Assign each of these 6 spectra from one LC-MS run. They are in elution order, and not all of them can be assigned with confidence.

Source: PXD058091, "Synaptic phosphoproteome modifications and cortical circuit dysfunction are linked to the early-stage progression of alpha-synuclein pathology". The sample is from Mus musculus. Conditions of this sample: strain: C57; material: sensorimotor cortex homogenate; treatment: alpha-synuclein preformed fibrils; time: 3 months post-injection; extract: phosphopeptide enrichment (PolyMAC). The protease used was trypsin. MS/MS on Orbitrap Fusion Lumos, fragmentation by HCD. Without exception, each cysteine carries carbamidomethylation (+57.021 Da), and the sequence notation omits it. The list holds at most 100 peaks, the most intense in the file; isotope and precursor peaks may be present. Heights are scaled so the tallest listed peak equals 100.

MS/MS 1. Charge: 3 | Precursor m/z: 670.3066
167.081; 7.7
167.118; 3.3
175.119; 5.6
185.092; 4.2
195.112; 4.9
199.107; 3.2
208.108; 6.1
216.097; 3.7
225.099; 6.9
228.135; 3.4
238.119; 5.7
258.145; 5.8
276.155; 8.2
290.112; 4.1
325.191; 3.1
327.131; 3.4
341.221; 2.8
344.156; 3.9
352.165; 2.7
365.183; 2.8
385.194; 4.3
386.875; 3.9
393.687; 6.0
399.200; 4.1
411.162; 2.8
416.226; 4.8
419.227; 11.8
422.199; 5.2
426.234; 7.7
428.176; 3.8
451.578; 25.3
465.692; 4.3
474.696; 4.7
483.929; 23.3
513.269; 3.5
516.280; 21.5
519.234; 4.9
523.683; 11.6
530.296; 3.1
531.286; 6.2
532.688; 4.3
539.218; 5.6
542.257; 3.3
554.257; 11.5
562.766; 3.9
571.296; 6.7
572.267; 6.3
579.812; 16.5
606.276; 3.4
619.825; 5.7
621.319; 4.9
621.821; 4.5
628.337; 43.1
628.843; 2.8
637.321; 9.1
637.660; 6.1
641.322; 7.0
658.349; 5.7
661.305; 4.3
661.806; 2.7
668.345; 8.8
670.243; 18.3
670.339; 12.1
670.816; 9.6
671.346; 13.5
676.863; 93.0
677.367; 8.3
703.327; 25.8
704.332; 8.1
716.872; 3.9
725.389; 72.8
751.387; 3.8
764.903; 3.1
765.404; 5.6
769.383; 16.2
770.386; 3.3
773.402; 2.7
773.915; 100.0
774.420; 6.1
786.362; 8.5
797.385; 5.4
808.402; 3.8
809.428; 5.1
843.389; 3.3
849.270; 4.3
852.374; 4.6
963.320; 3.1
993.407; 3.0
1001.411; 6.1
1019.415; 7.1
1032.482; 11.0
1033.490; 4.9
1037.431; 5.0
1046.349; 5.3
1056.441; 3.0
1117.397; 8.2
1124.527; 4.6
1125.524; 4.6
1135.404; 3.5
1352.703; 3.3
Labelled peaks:
276.155 → y2+ +EK
519.234 → y5+ +GAD
606.276 → y6+ +S
703.327 → y7+ +P
352.165 → y7++
1056.441 → y10+ +ATT[+79.9663]
199.107 → b2+ +TP
426.234 → b4+ +VQ
513.269 → b5+ +S
641.322 → b6+ +Q
769.383 → b7+ +Q
258.145 → y2-H2O+
786.362 → y8-H3PO4+
393.687 → y8-H3PO4++
751.387 → b7-H2O+
704.332 → y7+ isotope
770.386 → b7+ isotope
Possible peptides:
* TPVQSQQPSATT[+79.9663]PSGADEK (confidence 85%)
Mods: phosphorylation on T12
Chemical formula: C79H130N23O36P
Matched intensity: 13%
Bond coverage: 10 of 18
Source protein: 26S proteasome non-ATPase regulatory subunit 2 (Psmd2, Q8VDM4)
Measured neutral mass: 2007.898 Da
Residues the ladder does not order: T1-P2, V3-Q4, P8-S9, A10-T12, G15-D17, E18-K19

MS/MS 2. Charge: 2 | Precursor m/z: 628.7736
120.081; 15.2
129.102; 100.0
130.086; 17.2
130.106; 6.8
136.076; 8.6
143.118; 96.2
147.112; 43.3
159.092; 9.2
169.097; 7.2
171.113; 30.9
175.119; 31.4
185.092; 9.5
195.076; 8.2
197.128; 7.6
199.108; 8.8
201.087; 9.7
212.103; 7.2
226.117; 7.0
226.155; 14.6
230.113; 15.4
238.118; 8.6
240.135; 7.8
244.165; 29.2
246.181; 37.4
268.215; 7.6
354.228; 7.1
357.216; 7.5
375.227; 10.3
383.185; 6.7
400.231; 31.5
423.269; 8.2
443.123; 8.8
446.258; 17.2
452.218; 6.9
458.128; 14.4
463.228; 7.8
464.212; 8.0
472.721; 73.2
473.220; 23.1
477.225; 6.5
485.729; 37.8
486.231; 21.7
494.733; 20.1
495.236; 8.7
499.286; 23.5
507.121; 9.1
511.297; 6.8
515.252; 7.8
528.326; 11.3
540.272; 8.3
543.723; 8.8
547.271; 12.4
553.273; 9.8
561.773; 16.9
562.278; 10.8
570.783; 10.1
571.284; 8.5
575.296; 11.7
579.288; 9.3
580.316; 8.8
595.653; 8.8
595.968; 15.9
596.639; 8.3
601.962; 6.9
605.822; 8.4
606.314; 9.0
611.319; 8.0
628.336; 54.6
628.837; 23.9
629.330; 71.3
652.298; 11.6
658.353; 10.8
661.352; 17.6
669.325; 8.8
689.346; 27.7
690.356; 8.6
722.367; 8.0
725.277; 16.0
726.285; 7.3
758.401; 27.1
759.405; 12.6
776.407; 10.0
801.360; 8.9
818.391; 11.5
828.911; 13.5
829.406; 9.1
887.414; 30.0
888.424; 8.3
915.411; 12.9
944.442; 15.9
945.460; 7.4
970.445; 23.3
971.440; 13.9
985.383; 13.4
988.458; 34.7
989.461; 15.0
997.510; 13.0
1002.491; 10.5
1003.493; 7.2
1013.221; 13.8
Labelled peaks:
147.112 → y1+ +K
246.181 → y2+ +V
375.227 → y3+ +E
446.258 → y4+ +A
575.296 → y5+ +E
689.346 → y6+ +N
818.391 → y7+ +E
985.383 → y8+ +S[+79.9663]
543.723 → y9++ +T
171.113 → b2+ +GI
129.102 → y1-H2O+
130.086 → y1-NH3+
357.216 → y3-H2O+
801.360 → y7-NH3+
887.414 → y8-H3PO4+
988.458 → y9-H3PO4+
494.733 → y9-H3PO4++
143.118 → a2+
244.165 → a3+
130.106 → y1-H2O+ isotope
495.236 → y9-H3PO4++ isotope
690.356 → y6+ isotope
888.424 → y8-H3PO4+ isotope
989.461 → y9-H3PO4+ isotope
Possible peptides:
* GITS[+79.9663]ENEAEVK (confidence 98%)
Mods: phosphorylation on S4
Chemical formula: C48H82N13O24P
Matched intensity: 36%
Bond coverage: 9 of 10
Source protein: Wolframin (Wfs1, P56695)
Measured neutral mass: 1255.533 Da
Residues the ladder does not order: G1-I2

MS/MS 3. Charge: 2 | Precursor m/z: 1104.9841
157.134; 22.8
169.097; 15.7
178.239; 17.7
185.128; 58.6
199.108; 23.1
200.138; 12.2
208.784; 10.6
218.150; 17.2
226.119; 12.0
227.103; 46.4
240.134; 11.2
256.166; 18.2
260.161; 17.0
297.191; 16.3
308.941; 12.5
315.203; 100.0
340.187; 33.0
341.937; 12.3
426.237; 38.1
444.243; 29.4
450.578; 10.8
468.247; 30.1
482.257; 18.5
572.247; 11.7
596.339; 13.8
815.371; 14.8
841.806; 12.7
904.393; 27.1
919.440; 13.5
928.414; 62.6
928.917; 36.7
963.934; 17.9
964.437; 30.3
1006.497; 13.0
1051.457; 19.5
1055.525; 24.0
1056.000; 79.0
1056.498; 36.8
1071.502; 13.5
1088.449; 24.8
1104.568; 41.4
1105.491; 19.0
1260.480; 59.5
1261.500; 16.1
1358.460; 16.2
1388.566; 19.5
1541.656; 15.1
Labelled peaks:
218.150 → y2+ +AK
315.203 → y3+ +P
444.243 → y4+ +E
904.393 → y8+
1358.460 → y12+
185.128 → b2+ +IA
256.166 → b3+ +A
482.257 → b5+ +PE
200.138 → y2-H2O+
297.191 → y3-H2O+
426.237 → y4-H2O+
1088.449 → y10-H3PO4+
1260.480 → y12-H3PO4+
1388.566 → y13-H3PO4+
815.371 → y15-H3PO4++
928.414 → y17-H3PO4++
963.934 → y18-H3PO4++
157.134 → a2+
1056.000 → prec-H3PO4++
169.097 → int AP
199.108 → int PE-CO
227.103 → int PE
240.134 → int AAP
340.187 → int PEL
468.247 → int PELQ
596.339 → int PELQK
928.917 → y17-H3PO4++ isotope
964.437 → y18-H3PO4++ isotope
1056.498 → prec-H3PO4++ isotope
Possible peptides:
* IAAPELQKGDS[+79.9663]DSEEDEPAK (confidence 90%)
* IAAPELQKGDSDS[+79.9663]EEDEPAK (confidence 5%)
Same sequence; the site is what is uncertain.
Mods: phosphorylation on S11
Chemical formula: C88H142N23O41P
Matched intensity: 76%
Bond coverage: 8 of 19
Source protein: Papillary Renal Cell carcinoma (Translocation-associated) (Prcc, Q9EQC8)
Measured neutral mass: 2207.954 Da
Residues the ladder does not order: I1-A2, P4-E5, L6-K8, G9-D12, S13-D16, A19-K20

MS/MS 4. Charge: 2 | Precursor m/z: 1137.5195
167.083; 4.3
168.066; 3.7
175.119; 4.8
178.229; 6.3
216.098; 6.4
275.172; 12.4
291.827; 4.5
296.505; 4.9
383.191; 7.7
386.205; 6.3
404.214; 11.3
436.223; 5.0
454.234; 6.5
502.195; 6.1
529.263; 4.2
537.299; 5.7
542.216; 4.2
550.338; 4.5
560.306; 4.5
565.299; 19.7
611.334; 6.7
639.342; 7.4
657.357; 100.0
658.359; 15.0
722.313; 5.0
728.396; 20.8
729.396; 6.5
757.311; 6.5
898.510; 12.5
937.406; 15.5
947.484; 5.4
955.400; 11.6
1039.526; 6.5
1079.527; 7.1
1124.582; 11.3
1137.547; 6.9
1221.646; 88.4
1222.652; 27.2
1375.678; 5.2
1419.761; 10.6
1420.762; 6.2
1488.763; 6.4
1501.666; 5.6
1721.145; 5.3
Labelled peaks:
275.172 → y3+ +AGK
404.214 → y4+ +E
560.306 → y6+ +GV
657.357 → y7+ +P
728.396 → y8+ +A
898.510 → y10+ +GL
1124.582 → y12+ +PE
1221.646 → y13+ +P
611.334 → y13++
1419.761 → y15+ +PT
216.098 → b2+ +SQ
502.195 → b6+
386.205 → y4-H2O+
639.342 → y7-H2O+
1488.763 → y16-H3PO4+
757.311 → b9-H3PO4+
955.400 → b11-H3PO4+
383.191 → int PGVE
454.234 → int PGVEA
565.299 → int PPEGLA
658.359 → y7+ isotope
729.396 → y8+ isotope
1222.652 → y13+ isotope
1420.762 → y15+ isotope
Possible peptides:
* SQGGGDSVS[+79.9663]PTPPEGLAPGVEAGK (confidence 90%)
* SQGGGDS[+79.9663]VSPTPPEGLAPGVEAGK (confidence 5%)
Same sequence; the site is what is uncertain.
Mods: phosphorylation on S9
Chemical formula: C92H149N26O39P
Matched intensity: 78%
Bond coverage: 11 of 23
Source protein: Active breakpoint cluster region-related protein (Abr, Q5SSL4)
Measured neutral mass: 2273.024 Da
Residues the ladder does not order: S1-Q2, G3-D6, S7-S9, P10-T11, P13-E14, G15-L16, G19-V20, A22-K24

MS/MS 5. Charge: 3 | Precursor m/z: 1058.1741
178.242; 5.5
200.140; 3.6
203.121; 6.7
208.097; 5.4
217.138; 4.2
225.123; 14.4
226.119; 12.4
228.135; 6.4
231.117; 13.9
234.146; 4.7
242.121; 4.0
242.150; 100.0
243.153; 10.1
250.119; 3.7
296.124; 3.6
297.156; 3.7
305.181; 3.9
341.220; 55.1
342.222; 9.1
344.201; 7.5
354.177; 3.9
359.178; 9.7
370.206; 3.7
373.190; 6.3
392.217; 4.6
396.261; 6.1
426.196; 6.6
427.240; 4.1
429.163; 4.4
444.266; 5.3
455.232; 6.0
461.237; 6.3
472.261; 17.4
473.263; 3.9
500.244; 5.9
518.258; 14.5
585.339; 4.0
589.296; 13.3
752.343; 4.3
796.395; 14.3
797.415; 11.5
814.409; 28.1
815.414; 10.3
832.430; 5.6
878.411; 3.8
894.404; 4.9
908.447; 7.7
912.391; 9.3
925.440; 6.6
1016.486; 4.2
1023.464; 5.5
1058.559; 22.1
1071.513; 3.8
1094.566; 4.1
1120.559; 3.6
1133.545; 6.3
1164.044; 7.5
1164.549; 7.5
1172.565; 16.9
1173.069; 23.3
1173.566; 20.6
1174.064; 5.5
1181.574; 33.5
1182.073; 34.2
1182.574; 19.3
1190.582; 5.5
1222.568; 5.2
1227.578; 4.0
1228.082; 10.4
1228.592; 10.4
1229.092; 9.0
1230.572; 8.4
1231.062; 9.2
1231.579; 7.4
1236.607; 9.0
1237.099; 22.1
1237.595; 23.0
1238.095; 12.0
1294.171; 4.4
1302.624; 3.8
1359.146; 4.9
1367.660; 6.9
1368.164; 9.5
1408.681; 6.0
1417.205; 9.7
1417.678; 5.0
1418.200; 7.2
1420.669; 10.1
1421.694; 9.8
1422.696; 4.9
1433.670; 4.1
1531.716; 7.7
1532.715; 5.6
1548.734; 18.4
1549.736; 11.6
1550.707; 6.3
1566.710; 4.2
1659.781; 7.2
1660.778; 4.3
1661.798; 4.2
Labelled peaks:
234.146 → y2+ +SK
305.181 → y3+ +A
392.217 → y4+ +S
912.391 → y9+
1016.486 → y19++
1230.572 → y23++
242.150 → b2+ +LQ
341.220 → b3+ +V
472.261 → b4+ +M
585.339 → b5+ +I
461.237 → y5-H3PO4+
518.258 → y6-H3PO4+
589.296 → y7-H3PO4+
359.178 → y8-H3PO4++
814.409 → y9-H3PO4+
1071.513 → y11-H3PO4+
1181.574 → y23-H3PO4++
1367.660 → y26-H3PO4++
1417.205 → y27-H3PO4++
225.123 → b2-NH3+
455.232 → b4-NH3+
444.266 → a4+
200.140 → int QV-CO
203.121 → int VM-CO
226.119 → int QP
228.135 → int QV
231.117 → int VM
297.156 → int PQA
344.201 → int VMI
354.177 → int QPQ
373.190 → int MIQ
429.163 → int PSED
243.153 → b2+ isotope
342.222 → b3+ isotope
473.263 → b4+ isotope
815.414 → y9-H3PO4+ isotope
1182.073 → y23-H3PO4++ isotope
1182.574 → y23-H3PO4++ 2nd isotope
1368.164 → y26-H3PO4++ isotope
Possible peptides:
* LQVMIQPSEDIVRPENGPEQPQAGS[+79.9663]SASK (confidence 90%)
* LQVMIQPSEDIVRPENGPEQPQAGSS[+79.9663]ASK (confidence 5%)
Same sequence; the site is what is uncertain.
Mods: phosphorylation on S25
Chemical formula: C130H215N38O50PS
Matched intensity: 52%
Bond coverage: 10 of 28
Source protein: Sodium- and chloride-dependent GABA transporter 1 (Slc6a1, P31648)
Measured neutral mass: 3171.500 Da
Residues the ladder does not order: L1-Q2, P7-D10, I11-Q20, P21-S25, S28-K29

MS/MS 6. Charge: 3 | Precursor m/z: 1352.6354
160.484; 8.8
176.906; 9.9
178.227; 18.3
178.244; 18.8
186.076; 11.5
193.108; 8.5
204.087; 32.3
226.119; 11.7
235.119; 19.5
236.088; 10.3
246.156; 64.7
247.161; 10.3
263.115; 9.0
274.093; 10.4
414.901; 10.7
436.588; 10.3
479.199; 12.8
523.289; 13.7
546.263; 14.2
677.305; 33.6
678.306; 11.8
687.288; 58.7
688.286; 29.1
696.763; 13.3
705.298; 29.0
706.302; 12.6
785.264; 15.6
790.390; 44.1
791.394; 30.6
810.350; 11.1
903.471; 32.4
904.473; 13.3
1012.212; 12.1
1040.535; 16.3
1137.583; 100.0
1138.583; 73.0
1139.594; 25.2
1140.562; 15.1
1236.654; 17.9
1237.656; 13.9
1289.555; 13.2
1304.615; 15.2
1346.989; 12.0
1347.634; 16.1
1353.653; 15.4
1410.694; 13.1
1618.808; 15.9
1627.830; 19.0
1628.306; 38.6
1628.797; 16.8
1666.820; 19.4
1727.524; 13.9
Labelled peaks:
246.156 → y2+ +AR
546.263 → y5+ +QGD
677.305 → y6+ +M
790.390 → y7+ +I
903.471 → y8+ +I
1040.535 → y9+ +H
1137.583 → y10+ +P
1236.654 → y11+ +V
1618.808 → y31-NH3++
705.298 → b7-H3PO4+
785.264 → b7-H2O+
226.119 → int PQ
235.119 → int PH
523.289 → int PPQLS
247.161 → y2+ isotope
678.306 → y6+ isotope
706.302 → b7-H3PO4+ isotope
791.394 → y7+ isotope
904.473 → y8+ isotope
1138.583 → y10+ isotope
1139.594 → y10+ 2nd isotope
1237.656 → y11+ isotope
Possible peptides:
* EPSGNHT[+79.9663]PPQLSPSLSQSTYTTGGSLDVPHIIMQGDAR (confidence 55%)
* EPS[+79.9663]GNHTPPQLSPSLSQSTYTTGGSLDVPHIIMQGDAR (confidence 25%)
Same sequence; the site is what is uncertain.
Measured neutral mass: 4054.884 Da